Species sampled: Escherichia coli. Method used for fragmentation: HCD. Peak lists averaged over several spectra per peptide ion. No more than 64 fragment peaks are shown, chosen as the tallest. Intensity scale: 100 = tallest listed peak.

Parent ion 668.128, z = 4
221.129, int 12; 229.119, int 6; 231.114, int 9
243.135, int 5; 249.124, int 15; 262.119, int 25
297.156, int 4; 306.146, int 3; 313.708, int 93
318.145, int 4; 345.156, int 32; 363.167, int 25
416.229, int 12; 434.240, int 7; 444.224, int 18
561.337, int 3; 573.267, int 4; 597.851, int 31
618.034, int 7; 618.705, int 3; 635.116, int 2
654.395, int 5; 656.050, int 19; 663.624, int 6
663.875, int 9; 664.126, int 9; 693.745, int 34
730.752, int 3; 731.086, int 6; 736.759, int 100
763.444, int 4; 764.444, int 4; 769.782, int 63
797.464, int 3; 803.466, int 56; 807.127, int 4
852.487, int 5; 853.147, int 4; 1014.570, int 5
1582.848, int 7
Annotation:
| m/z | ion |
|---|---|
| 313.708 | y5++ |
| 597.851 | y11++ |
| 654.395 | y12++ |
| 763.444 | y14++ |
| 561.337 | y15+++ |
| 618.034 | y17+++ |
| 656.050 | y18+++ |
| 693.745 | y19+++ |
| 736.759 | y20+++ |
| 769.782 | y21+++ |
| 803.466 | y22+++ |
| 852.487 | y23+++ |
| 262.119 | b3 |
| 363.167 | b4 |
| 345.156 | b4-H2O |
| 444.224 | b5-H2O |
| 573.267 | b6-H2O |
| 663.624 | prec-H2O++++ |
| 663.875 | prec-NH3++++ |
| 221.129 | int FT-CO |
| 229.119 | int VE |
| 231.114 | int FT-H2O |
| 243.135 | int EL |
| 249.124 | int FT |
| 306.146 | int GFT |
| 664.126 | prec-NH3++++ M+1 |
Peptide call: GGFTVELNGIRAFLPGSLVDVRPVR
Estimated confidence: 99%
Alternative assignments: none close
Mods: none; From protein: Small ribosomal subunit protein bS1 (rpsA, P0AG67); Stretches of unproven order: G9-I10, A12-F13, P15-D20, V21-R25